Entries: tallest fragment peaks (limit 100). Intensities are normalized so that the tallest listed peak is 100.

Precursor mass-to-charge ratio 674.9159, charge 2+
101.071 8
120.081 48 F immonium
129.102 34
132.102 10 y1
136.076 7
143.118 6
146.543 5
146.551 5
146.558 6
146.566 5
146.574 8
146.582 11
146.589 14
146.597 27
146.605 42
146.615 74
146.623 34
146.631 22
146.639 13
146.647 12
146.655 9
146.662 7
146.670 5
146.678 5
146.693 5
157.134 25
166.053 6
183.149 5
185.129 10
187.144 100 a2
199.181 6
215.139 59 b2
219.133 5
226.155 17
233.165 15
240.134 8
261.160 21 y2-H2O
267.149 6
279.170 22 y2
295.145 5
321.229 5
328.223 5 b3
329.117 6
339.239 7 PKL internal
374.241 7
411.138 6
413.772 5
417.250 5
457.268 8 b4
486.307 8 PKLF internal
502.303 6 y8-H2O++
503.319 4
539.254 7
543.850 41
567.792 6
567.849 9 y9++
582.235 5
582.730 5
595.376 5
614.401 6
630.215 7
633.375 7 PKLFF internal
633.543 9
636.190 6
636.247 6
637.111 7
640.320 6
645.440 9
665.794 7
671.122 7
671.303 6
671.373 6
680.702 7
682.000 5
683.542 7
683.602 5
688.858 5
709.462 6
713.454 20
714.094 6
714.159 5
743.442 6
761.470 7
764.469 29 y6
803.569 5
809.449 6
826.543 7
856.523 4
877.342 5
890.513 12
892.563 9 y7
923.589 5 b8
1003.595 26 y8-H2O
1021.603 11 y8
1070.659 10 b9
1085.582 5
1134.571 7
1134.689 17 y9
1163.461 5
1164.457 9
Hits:
- TLLEKPKLFFI (high, 98%)
Modifications: none
Monoisotopic mass: 1347.8166 Da
Backbone bonds with an ion: 7 of 10
From protein: Caspase-7 (CASP7, P55210)
Residues: 173-183
Species: Homo sapiens
Measured neutral mass: 1347.817 Da
Order not shown by the fragments: T1-L2, P6-L8

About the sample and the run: Taxon: Homo sapiens. Conditions of this sample: run type: fraction series; strain: SK-N-MC expressing HLA-A*02:01; material: cells; health: Ewing sarcoma; treatment: interferon gamma; dose: 100 IU/mL; time: 24 h; extract: HLA class I peptides (bb7.2 immunoprecipitation); fraction: 2. Digestion protocol: none (no protease). Which instrument and fragmentation? Orbitrap Fusion and HCD.